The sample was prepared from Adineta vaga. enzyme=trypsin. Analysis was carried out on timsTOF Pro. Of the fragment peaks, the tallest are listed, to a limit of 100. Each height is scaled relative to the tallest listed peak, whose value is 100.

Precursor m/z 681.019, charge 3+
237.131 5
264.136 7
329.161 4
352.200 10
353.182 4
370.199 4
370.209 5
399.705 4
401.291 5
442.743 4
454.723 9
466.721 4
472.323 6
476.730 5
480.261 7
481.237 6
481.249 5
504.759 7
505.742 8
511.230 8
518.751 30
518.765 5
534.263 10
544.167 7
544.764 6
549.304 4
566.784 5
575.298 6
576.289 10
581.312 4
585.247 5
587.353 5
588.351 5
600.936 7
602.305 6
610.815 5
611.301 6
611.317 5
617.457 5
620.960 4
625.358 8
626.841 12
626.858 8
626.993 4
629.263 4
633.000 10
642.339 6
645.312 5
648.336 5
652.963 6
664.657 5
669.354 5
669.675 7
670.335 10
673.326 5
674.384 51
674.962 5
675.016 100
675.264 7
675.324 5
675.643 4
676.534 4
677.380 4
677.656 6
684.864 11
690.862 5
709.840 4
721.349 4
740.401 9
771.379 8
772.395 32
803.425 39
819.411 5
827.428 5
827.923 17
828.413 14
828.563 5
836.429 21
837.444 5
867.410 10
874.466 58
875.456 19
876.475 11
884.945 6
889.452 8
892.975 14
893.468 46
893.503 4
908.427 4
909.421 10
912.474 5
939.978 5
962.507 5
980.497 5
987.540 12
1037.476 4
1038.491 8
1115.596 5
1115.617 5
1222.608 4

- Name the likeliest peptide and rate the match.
  QQIQYQHQIAESDALLR
Confidence: confident

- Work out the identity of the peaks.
  352.200 is b(3)-H2O, 353.182 is b(3)-NH3, 370.209 is b(3), 401.291 is y(3), 454.723 is b(7)-H2O^2, 472.323 is y(4), 480.261 is b(4)-H2O, 481.237 is b(4)-NH3, 518.751 is b(8)-H2O^2, 549.304 is y(10)-H2O^2, 575.298 is b(9)-H2O^2, 587.353 is y(5), 610.815 is b(10)-H2O^2, 611.301 is b(10)-NH3^2, 611.317 is b(10)-H2O^2+i, 626.841 is y(11)^2, 674.384 is y(6), 675.016 is prec-H2O^3, 675.324 is b(11)-H2O^2, 690.862 is y(12)^2, 771.379 is b(6)-H2O, 772.395 is y(13)^2, 803.425 is y(7), 827.428 is y(14)-H2O^2, 827.923 is y(14)-NH3^2, 836.429 is y(14)^2, 874.466 is y(8), 892.975 is y(15)^2, 908.427 is b(7)-H2O, 909.421 is b(7)-NH3, 987.540 is y(9), 1037.476 is b(8)-NH3, 1115.596 is y(10)